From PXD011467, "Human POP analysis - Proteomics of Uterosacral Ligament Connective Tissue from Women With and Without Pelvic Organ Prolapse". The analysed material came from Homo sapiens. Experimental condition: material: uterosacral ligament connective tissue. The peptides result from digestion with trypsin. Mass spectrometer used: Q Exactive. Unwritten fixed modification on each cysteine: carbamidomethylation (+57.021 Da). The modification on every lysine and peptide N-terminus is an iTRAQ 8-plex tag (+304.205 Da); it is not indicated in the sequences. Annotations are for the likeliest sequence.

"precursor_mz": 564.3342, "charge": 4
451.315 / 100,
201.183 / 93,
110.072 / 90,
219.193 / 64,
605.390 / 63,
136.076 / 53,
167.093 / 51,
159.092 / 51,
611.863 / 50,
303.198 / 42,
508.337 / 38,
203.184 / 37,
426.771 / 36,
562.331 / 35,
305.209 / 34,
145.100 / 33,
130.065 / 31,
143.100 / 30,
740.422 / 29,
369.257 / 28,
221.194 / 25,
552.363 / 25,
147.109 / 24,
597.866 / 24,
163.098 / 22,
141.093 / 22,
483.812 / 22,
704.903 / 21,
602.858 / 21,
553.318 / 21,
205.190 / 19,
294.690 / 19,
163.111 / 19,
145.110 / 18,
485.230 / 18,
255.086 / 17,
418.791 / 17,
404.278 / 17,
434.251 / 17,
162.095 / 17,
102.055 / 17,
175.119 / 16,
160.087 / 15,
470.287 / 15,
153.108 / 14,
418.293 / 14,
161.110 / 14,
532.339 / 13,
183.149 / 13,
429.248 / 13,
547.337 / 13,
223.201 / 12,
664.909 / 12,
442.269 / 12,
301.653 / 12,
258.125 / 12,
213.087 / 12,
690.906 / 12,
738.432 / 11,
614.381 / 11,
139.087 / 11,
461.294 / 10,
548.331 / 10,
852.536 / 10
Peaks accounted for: 451.315 y1 +K; 508.337 y2 +G; 605.390 y3 +P; 303.198 y3 2+; 369.257 b1 2+ +K; 852.536 b2 +D; 426.771 b2 2+; 470.287 b3 2+ +S; 562.331 b5 2+ +PS; 611.863 b6 2+ +V; 704.903 b7 2+ +W; 740.422 b8 2+ +A; 553.318 b5-H2O 2+; 602.858 b6-H2O 2+; 159.092 W immonium; 305.209 intact tag
Peptide call: KDSPSVWAAVPGK - 99%
Formula: C82[13C]21H168N25[15N]3O27
Theoretical neutral mass: 2253.3249 Da
Error: -7.6 ppm
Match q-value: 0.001